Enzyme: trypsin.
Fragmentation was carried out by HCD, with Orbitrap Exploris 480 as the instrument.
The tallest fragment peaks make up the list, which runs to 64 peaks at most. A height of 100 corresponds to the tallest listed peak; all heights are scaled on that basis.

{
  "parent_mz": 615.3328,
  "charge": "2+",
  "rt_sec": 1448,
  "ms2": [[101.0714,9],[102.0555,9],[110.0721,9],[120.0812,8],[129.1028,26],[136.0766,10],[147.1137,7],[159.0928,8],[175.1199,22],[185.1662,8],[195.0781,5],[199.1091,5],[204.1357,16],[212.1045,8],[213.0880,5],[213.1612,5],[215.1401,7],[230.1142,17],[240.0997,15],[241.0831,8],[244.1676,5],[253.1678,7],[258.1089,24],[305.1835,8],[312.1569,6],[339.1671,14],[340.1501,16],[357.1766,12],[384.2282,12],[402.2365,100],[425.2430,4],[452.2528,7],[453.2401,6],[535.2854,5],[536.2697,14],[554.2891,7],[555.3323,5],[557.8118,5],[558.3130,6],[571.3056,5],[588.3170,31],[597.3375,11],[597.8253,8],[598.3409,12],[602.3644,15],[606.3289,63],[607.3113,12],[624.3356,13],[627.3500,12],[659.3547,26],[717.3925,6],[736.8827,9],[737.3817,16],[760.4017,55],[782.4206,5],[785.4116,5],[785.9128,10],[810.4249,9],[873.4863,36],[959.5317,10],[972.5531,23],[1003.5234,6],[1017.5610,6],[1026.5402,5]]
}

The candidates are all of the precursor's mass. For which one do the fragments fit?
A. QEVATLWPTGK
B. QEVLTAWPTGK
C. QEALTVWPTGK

B.

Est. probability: 99%
Identified fragments: 402.2365 = y4, 606.3289 = precursor-H2O²⁺, 760.4017 = y7, 873.4863 = y8, 588.3170 = y5, 129.1028 = y1-H2O, 659.3547 = y6, 258.1089 = b2, 972.5531 = y9, 230.1142 = a2, 204.1357 = y2, 340.1501 = b3-NH3, 240.0997 = b2-H2O, 339.1671 = b3-H2O, 624.3356 = b6-H2O, 357.1766 = b3, 384.2282 = y4-H2O, 810.4249 = b7-H2O, 101.0714 = a1, 102.0555 = immonium E, 305.1835 = y3, 159.0928 = immonium W, 185.1662 = internal VL-CO, 241.0831 = b2-NH3, 147.1137 = y1, 554.2891 = b5-NH3, 452.2528 = b4-H2O, 215.1401 = internal LT, 453.2401 = b4-NH3, 571.3056 = b5, 213.1612 = internal VL, 199.1091 = internal PT, 1026.5402 = b9